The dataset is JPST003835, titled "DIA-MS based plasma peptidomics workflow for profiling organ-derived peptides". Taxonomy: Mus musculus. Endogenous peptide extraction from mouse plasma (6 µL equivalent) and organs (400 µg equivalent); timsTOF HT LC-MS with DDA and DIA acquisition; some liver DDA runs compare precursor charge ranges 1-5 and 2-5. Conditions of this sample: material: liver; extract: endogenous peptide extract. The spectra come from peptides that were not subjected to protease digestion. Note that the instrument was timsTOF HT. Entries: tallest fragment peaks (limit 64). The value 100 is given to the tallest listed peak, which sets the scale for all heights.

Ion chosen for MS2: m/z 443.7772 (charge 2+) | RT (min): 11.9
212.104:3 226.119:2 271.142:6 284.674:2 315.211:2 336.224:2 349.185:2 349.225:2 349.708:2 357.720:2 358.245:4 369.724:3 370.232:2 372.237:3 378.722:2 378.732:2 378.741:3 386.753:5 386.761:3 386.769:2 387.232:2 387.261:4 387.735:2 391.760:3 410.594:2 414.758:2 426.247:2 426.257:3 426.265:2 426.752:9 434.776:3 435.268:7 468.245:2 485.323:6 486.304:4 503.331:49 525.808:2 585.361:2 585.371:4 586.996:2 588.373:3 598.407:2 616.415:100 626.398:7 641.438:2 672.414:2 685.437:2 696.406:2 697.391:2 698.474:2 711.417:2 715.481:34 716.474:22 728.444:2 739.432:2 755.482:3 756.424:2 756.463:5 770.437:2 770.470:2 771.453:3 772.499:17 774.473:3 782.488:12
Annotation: y4+ (503.331); y5+ (616.415); y6+ (715.481); y6++ (358.245); y7+ (772.499); y7++ (386.753); b3+ (271.142); y4-H2O+ (485.323); y4-NH3+ (486.304); y5-H2O+ (598.407); y7-NH3+ (755.482); prec-H2O++ (434.776); prec-NH3++ (435.268); internal SRK (372.237)
Candidate peptides:
1. NGVLSRKL, high
Modified residues: none
Elemental formula: C38H71N13O11
Calculated monoisotopic mass: 885.5396 Da
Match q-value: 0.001
From protein: Phenylalanine-4-hydroxylase (Pah, P16331)
Protein positions: 8-15
Taxon: Mus musculus
Order not fixed by the main ion series: S5-L8